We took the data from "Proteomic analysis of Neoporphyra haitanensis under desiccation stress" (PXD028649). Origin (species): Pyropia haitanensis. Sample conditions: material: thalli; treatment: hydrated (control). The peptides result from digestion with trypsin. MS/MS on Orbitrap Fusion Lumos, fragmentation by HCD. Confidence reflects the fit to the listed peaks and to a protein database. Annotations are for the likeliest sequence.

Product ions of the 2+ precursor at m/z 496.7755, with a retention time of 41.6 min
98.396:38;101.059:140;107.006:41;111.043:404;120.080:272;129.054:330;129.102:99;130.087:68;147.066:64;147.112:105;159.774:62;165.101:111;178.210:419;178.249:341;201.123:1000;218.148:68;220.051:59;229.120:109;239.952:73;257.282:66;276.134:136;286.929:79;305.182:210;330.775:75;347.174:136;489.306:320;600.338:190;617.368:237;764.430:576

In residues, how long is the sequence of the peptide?
Residues: 9.

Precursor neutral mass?
991.536 Da, found by subtracting 1.00728 from the m/z and multiplying the difference by 2.

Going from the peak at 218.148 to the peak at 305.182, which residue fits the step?
Here the gap is 87.034, a match for serine (S) with its residue mass of 87.032.

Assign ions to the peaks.
120.080 imm. F | 129.102 y1-H2O | 130.087 y1-NH3 | 147.112 y1 | 201.123 a2 | 218.148 y2 | 229.120 b2 | 276.134 internal FQ | 305.182 y3 | 347.174 internal FQA | 489.306 y5 | 600.338 y6-NH3 | 617.368 y6 | 764.430 y7

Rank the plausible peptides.
#1 DIFQAISAK - 99%

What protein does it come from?
Uncharacterized protein (I4F81_000527, A0ACC3BJZ7, Pyropia yezoensis), residues 405 to 413; number of other genes with the same peptide: 1.

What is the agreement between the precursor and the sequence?
We calculate m/z 496.7742, so the error is +2.6 ppm.

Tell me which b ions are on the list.
b2.